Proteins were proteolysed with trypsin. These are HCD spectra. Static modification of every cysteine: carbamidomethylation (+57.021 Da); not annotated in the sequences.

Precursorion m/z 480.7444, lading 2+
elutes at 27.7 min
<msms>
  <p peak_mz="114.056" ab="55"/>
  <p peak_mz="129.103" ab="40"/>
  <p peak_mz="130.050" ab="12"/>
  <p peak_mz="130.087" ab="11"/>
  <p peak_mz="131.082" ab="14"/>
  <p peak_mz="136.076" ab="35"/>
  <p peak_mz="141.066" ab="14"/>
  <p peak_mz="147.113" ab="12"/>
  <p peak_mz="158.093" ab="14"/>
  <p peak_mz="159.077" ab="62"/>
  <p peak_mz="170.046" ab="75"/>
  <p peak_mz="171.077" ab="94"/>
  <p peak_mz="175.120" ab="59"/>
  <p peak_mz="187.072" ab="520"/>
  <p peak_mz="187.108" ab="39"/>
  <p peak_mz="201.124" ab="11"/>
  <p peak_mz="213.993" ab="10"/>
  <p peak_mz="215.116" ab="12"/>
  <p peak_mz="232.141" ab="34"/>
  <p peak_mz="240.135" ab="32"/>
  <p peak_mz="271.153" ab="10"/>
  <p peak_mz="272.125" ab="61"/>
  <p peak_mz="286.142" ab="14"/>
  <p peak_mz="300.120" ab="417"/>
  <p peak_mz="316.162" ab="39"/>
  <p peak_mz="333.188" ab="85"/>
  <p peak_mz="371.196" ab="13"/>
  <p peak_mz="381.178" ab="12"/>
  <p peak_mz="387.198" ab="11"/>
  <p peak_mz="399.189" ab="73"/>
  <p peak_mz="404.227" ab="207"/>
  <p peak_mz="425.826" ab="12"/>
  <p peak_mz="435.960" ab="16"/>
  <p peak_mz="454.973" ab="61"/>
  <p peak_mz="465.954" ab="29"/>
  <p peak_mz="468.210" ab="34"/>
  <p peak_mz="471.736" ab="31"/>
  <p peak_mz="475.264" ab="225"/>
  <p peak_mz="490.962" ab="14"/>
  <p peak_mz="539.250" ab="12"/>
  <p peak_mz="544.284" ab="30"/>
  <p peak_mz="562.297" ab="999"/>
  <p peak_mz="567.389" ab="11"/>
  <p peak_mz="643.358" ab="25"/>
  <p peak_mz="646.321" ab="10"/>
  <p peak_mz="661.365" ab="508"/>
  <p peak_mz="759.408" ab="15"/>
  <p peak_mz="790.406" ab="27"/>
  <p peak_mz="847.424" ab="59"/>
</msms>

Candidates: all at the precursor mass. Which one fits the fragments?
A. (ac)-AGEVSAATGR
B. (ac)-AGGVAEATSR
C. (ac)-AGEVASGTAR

Result: A, (ac)-AGEVSAATGR. Matched b and y ions per candidate: 13 for A, 5 for B and 10 for C.

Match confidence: 0.99
Peak assignments: {"b1": 114.056, "internal-SA-CO": 131.082, "internal-SA-H2O": 141.066, "y1-NH3": 158.093, "internal-SA": 159.077, "b2": 171.077, "y1": 175.120, "internal-GE": 187.072, "internal-VS": 187.108, "y2-NH3": 215.116, "y2": 232.141, "a3": 272.125, "internal-GEV": 286.142, "b3": 300.120, "y3-NH3": 316.162, "y3": 333.188, "a4": 371.196, "b4-H2O": 381.178, "y4-NH3": 387.198, "b4": 399.189, "y4": 404.227, "b5-H2O": 468.210, "precursor-H2O 2+": 471.736, "y5": 475.264, "b6-H2O": 539.250, "y6-H2O": 544.284, "y6": 562.297, "y7-H2O": 643.358, "y7": 661.365, "y8": 790.406, "y9": 847.424}